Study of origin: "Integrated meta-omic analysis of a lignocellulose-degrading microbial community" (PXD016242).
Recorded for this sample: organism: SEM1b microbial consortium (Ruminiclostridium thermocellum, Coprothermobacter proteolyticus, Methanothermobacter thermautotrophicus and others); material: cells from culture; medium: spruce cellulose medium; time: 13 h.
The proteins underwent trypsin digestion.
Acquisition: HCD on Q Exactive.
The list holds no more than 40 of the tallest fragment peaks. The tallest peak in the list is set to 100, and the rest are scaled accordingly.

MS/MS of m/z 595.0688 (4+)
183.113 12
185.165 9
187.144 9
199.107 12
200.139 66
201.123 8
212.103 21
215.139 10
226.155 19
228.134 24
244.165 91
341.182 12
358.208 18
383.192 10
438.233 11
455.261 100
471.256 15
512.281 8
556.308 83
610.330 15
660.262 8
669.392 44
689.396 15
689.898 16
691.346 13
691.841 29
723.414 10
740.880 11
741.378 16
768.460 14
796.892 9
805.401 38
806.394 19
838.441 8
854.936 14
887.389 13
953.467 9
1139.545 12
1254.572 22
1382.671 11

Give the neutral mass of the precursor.
The value is 2376.246 Da, the product of (m/z − 1.00728) and 4.

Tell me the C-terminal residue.
Lysine, symbol K.

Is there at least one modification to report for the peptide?
No reportable modification.

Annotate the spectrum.
187.144 internal IT-CO | 199.107 internal TP | 200.139 a2 | 212.103 internal PN | 215.139 internal IT | 226.155 y2-H2O | 228.134 b2 | 244.165 y2 | 341.182 y3-NH3 | 358.208 y3 | 383.192 internal PGVE | 438.233 y4-NH3 | 455.261 y4 | 471.256 b4 | 556.308 y5 | 669.392 y6 | 689.396 y13++ | 689.898 y13++ M+1 | 691.346 b12++ | 740.880 b13++ | 741.378 b13++ M+1 | 768.460 y7 | 796.892 b14-NH3++ | 805.401 b14++ | 854.936 b15++ | 887.389 b7

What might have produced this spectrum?
NIKDWDDLARPGVEVITPNPK
Probability: 0.99

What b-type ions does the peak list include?
b2, b4, b7, b12, b13, b14 and b15.

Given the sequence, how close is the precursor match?
The calculated m/z is 595.0682, so the error is +1.0 ppm.